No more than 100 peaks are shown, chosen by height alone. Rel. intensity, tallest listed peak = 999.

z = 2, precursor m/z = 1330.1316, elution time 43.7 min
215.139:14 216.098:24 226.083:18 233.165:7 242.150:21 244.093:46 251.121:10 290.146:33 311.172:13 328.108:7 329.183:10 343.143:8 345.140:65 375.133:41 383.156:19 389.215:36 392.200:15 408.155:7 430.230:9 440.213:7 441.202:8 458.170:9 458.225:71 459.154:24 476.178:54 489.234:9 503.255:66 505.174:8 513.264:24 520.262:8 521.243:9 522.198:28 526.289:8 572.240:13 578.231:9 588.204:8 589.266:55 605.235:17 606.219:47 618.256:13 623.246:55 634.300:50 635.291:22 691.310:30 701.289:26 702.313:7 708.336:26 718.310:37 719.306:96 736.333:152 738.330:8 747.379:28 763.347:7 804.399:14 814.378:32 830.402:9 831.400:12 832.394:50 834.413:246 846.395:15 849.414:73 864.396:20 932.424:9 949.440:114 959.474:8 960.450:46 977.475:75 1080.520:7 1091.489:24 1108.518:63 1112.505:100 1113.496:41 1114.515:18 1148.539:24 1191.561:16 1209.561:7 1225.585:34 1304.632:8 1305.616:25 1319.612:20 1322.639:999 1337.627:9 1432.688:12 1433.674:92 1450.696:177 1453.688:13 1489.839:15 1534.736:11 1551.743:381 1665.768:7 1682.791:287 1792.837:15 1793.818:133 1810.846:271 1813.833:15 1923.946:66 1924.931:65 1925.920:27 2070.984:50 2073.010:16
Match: ITNEMFIQMTQPIYDSLMNVDR (near certain)
Formula: C115H183N29O37S3
Precursor error: -0.2 ppm
Intensity explained: 86%
Bond coverage: 19 of 21
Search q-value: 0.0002
Precursor neutral mass: 2658.249 Da
Stretches of unproven order: I1-T2, D21-R22
Annotation:
y2: 290.146
y3: 389.215
y4: 503.255
y5: 634.300
y6: 747.379
y7: 834.413
y8: 949.440
y9: 1112.505
y10: 1225.585
y11: 1322.639
y12: 1450.696
y13: 1551.743
y14: 1682.791
y15: 1810.846
y16: 1923.946
y17: 2070.984
b2: 215.139
b3: 329.183
b4: 458.225
b5: 589.266
b6: 736.333
b7: 849.414
b8: 977.475
b9: 1108.518
b10: 1209.561
b11: 1337.627
y8-NH3: 932.424
y11-H2O: 1304.632
y11-NH3: 1305.616
y12-H2O: 1432.688
y12-NH3: 1433.674
y13-NH3: 1534.736
y14-NH3: 1665.768
y15-H2O: 1792.837
y15-NH3: 1793.818
b3-H2O: 311.172
b4-H2O: 440.213
b4-NH3: 441.202
b5-NH3: 572.240
b6-NH3: 719.306
b7-H2O: 831.400
b7-NH3: 832.394
b8-H2O: 959.474
b8-NH3: 960.450
b9-NH3: 1091.489
b10-H2O: 1191.561
b11-H2O: 1319.612
a4: 430.230
a6: 708.336
a9: 1080.520
internal TN: 216.098
internal NE-H2O: 226.083
internal IQ: 242.150
internal NE: 244.093
internal TNE: 345.140
internal NEM: 375.133
internal MFI: 392.200
internal TNEM: 476.178
internal PIYD: 489.234
internal MFIQ: 520.262
internal EMFI: 521.243
internal NEMF: 522.198

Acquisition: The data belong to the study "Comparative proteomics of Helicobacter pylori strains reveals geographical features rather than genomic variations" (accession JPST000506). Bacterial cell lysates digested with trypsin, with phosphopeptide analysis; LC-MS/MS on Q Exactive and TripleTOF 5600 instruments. The sample: organism: Helicobacter pylori. The enzyme used for digestion was trypsin.